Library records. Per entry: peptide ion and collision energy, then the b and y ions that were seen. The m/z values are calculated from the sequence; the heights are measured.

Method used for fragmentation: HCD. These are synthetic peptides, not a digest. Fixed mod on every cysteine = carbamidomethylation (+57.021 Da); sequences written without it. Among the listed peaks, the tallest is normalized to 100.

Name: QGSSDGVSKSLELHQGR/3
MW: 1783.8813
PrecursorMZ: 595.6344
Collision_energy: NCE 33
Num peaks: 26
175.1190 13 y1
186.0873 18 b2
232.1404 21 y2
249.1326 33 y4^2
273.1194 7 b3
305.6746 26 y5^2
360.1990 63 y3
370.1959 5 y6^2
426.7379 9 y7^2
470.2540 21 y8^2
497.2579 100 y4
534.3015 29 y9^2
577.8174 78 y10^2
588.2806 2 b12^2
610.3420 69 y5
627.3517 14 y11^2
655.8624 74 y12^2
713.3759 37 y13^2
739.3846 73 y6
756.8919 26 y14^2
800.4079 26 y15^2
828.9186 25 y16^2
852.4686 38 y7
939.5007 83 y8
1067.5956 10 y9
1154.6277 16 y10

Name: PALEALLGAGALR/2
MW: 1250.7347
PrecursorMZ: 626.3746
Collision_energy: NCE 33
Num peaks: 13
169.0972 100 b2
175.1190 33 y1
282.1812 48 b3
411.2238 27 b4
482.2609 37 b5
544.3202 97 y6
595.3450 26 b6
657.4042 47 y7
770.4883 38 y8
841.5254 58 y9
970.5680 52 y10
1083.6521 43 y11
1154.6892 33 y12

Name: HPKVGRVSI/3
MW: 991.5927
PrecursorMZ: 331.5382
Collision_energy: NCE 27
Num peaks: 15
110.0706 100 imm(H)
132.1019 10 y1
219.1339 5 y2
231.6448 4 b4^2
235.1190 29 b2
338.2061 8 b6^2
363.2139 4 b3
379.7478 10 y7^2
387.7403 3 b7^2
428.2742 26 y8^2
431.2563 21 b8^2
474.3035 2 y4
531.3250 49 y5
630.3933 42 y6
758.4883 15 y7

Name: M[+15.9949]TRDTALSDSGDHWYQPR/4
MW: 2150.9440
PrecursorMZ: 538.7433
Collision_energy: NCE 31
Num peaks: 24
175.1190 12 y1
203.0994 1 b3^2
249.0903 2 b2
272.1717 19 y2
282.1505 2 y4^2
311.1367 6 b5^2
346.6552 4 b6^2
400.2303 12 y3
443.7196 14 y6^2
446.7133 2 b8^2
501.2330 3 y7^2
529.7438 15 y8^2
563.2936 29 y4
573.2598 48 y9^2
621.2661 15 b5
630.7733 28 y10^2
635.2943 2 y16^3
668.9768 3 y17^3
674.2892 100 y11^2
692.3032 64 b6
749.3729 26 y5
766.3499 2 y13^2
805.3873 10 b7
1058.4802 2 y8

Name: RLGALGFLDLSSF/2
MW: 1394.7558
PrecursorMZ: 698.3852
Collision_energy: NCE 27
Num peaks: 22
166.0863 50 y1
253.1183 70 y2
270.1924 2 b2
340.1503 18 y3
358.2161 10 b7^2
398.2510 6 b4
414.7581 10 b8^2
453.2344 2 y4
472.2716 31 b9^2
511.3351 15 b5
528.8137 11 b10^2
568.2613 2 y5
568.3566 12 b6
572.3297 14 b11^2
615.8457 4 b12^2
681.3454 3 y6
715.4250 37 b7
828.5090 32 b8
943.5359 100 b9
1056.6200 53 b10
1143.6521 45 b11
1230.6841 8 b12

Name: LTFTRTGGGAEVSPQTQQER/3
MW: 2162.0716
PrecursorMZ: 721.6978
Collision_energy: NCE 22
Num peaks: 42
175.1190 3 y1
215.1390 11 b2
304.1616 3 y2
331.1668 1 y5^2
395.1961 1 y6^2
432.2201 5 y3
443.7225 99 y7^2
463.2551 1 b4
481.7563 4 b10^2
487.2385 44 y8^2
536.7727 7 y9^2
546.2776 45 b11^2
560.2787 6 y4
595.8118 34 b12^2
601.2940 3 y10^2
619.3562 3 b5
639.3279 44 b13^2
661.3264 13 y5
687.8542 2 b14^2
720.4039 1 b6
722.3448 94 y14^2
751.8835 2 b15^2
772.8686 1 y15^2
777.4254 1 b7
789.3849 6 y6
802.4073 2 b16^2
834.4468 1 b8
850.9192 1 y16^2
866.4366 1 b17^2
886.4377 100 y7
891.4683 1 b9
901.4430 2 y17^2
930.4659 1 b18^2
962.5054 7 b10
973.4697 43 y8
974.9772 14 y18^2
1025.5011 3 y19^2
1072.5382 7 y9
1091.5480 27 b11
1190.6165 17 b12
1201.5808 1 y10
1277.6484 25 b13

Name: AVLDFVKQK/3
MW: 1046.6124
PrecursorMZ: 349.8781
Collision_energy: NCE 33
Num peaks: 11
147.1128 78 y1
171.1128 85 b2
275.1714 63 y2
325.2052 28 y5^2
382.7187 22 y6^2
403.2664 100 y3
439.2607 12 y7^2
502.3347 63 y4
649.4032 64 y5
764.4301 84 y6
877.5142 7 y7

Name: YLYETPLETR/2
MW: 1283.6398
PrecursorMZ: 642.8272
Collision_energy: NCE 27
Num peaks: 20
175.1190 1 y1
276.1666 8 y2
277.1547 54 b2
308.1767 2 y5^2
358.7005 4 y6^2
405.2092 3 y3
423.2218 1 y7^2
440.2180 9 b3
504.7535 6 y8^2
518.2933 2 y4
561.2955 2 y9^2
569.2606 5 b4
615.3461 60 y5
670.3083 3 b5
716.3937 46 y6
767.3610 1 b6
845.4363 41 y7
1008.4996 100 y8
1009.4877 30 b8
1121.5837 6 y9

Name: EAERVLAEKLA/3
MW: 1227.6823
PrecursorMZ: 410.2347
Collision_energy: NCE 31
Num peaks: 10
201.0870 21 b2
203.1390 23 y2
331.2340 100 y3
460.2766 40 y4
486.2307 14 b4
531.3137 93 y5
585.2991 11 b5
644.3978 17 y6
698.3832 31 b6
769.4203 30 b7

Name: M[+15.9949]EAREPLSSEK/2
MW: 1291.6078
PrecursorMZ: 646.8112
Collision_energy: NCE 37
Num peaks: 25
147.1128 100 y1
276.1554 28 y2
277.0853 10 b2
317.1367 7 b5^2
348.1224 6 b3
363.1874 44 y3
365.6631 16 b6^2
422.2051 11 b7^2
450.2195 52 y4
465.7211 5 b8^2
504.2235 8 b4
508.7722 62 y9^2
563.3035 4 y5
573.2935 11 y10^2
633.2661 28 b5
660.3563 31 y6
730.3188 5 b6
789.3989 6 y7
843.4029 35 b7
930.4349 23 b8
945.5000 2 y8
1016.5371 13 y9
1017.4670 24 b9
1145.5797 2 y10
1146.5095 25 b10

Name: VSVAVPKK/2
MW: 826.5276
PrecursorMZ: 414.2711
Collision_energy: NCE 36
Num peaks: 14
147.1128 7 y1
187.1077 21 b2
236.1681 1 y4^2
271.6867 1 y5^2
275.2078 12 y2
286.1761 2 b3
321.2209 1 y6^2
357.2133 3 b4
364.7369 1 y7^2
372.2605 100 y3
471.3289 10 y4
542.3661 14 y5
641.4344 7 y6
728.4665 12 y7